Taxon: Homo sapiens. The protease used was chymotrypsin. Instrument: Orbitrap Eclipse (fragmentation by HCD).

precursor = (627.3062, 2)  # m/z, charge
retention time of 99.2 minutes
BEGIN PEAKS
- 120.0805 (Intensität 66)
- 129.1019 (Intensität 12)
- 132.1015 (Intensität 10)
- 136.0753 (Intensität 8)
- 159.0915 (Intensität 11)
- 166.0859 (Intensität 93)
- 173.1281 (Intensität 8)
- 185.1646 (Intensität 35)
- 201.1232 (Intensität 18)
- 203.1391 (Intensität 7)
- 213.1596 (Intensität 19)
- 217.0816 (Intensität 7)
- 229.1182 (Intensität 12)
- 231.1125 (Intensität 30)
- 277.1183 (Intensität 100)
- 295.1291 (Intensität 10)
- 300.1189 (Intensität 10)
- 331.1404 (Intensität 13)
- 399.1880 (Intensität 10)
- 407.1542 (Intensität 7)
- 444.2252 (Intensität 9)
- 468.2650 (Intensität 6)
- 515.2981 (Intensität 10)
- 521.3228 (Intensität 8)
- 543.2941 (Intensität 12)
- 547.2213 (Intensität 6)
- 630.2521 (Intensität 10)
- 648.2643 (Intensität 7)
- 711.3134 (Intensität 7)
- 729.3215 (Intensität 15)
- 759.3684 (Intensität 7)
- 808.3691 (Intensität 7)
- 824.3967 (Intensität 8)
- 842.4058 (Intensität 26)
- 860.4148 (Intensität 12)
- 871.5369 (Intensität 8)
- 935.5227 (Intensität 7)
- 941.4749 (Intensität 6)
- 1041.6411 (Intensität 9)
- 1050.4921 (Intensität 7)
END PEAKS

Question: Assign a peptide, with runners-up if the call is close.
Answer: LVSGWSETVEF, firm

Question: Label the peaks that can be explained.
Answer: 120.0805: imm(F), 159.0915: imm(W), 166.0859: y1+, 173.1281: internal TV-CO, 185.1646: a2+, 201.1232: internal TV, 213.1596: b2+, 217.0816: internal SE, 229.1182: internal VE, 277.1183: y2-H2O+, 295.1291: y2+, 331.1404: internal SGW, 515.2981: a5+, 543.2941: b5+, 711.3134: y6+, 759.3684: b7+, 842.4058: b8-H2O+, 860.4148: b8+, 941.4749: b9-H2O+

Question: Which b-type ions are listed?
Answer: b2, b5, b7 and b8.

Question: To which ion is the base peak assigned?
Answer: m/z 277.1183 is assigned as y2-H2O+, that is, the last 2 residues (EF), charge 1+ after loss of water.

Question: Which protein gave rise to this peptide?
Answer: Phytanoyl-CoA hydroxylase-interacting protein (PHYHIP, Q92561), residues 100 to 110.

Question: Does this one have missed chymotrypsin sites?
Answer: 2 altogether: after L1 and W5.